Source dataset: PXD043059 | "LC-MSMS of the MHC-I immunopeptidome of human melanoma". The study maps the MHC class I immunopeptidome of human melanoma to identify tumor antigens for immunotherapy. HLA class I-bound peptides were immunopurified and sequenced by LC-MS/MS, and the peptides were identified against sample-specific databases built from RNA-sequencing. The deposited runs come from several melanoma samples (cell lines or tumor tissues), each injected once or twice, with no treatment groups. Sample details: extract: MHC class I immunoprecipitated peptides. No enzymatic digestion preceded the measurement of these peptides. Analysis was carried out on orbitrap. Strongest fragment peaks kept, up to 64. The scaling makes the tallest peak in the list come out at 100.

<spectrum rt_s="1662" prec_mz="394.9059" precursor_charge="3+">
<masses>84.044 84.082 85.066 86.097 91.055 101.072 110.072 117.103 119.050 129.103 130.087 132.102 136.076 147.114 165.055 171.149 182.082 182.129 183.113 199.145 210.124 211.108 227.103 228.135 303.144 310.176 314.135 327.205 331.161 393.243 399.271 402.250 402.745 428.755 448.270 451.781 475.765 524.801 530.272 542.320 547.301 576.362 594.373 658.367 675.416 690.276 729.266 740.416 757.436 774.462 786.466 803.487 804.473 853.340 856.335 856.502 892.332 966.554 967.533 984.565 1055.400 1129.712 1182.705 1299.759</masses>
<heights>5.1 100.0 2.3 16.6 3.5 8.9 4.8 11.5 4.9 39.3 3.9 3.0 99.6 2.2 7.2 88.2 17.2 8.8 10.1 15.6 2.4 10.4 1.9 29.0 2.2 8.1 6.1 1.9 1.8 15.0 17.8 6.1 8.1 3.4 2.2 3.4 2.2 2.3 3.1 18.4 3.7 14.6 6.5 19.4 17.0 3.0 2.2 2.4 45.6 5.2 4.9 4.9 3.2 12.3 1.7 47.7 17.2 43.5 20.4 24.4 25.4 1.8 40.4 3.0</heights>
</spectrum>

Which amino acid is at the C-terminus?
Tyrosine, written Y.

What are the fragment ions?
182.082 is y1+ +Y, 310.176 is y2+ +K, 594.373 is y4+ +RK, 757.436 is y5+ +Y, 856.502 is y6+ +V, 428.755 is y6++, 984.565 is y7+ +Q, 542.320 is y8++ +V, 199.145 is b2+ +VV, 327.205 is b3+ +Q, 576.362 is y4-H2O+, 740.416 is y5-NH3+, 967.533 is y7-NH3+, 171.149 is a2+, 1182.705 is precursor+, 228.135 is int VQ, 448.270 is int YRK, 547.301 is int QVYR, 84.044 is Imm-Q-NH3, 84.082 is Imm-K-NH3, 101.072 is Imm-Q, 136.076 is Imm-Y

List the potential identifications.
VVQVYRKKY
Estimated confidence: almost certain, 99%

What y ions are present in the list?
y1, y2, y4, y5, y6, y7 and y8.

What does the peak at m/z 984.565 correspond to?
The peak at m/z 984.565 belongs to y7+, i.e. the last 7 residues (QVYRKKY), charge 1+.

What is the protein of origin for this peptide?
Ribosomal protein uL24-like (RPL26L1, Q9UNX3), residues 70 to 78 (shared; other genes: 1).

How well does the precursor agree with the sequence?
The calculated m/z equals 394.9046; accordingly, the error equals +3.2 ppm.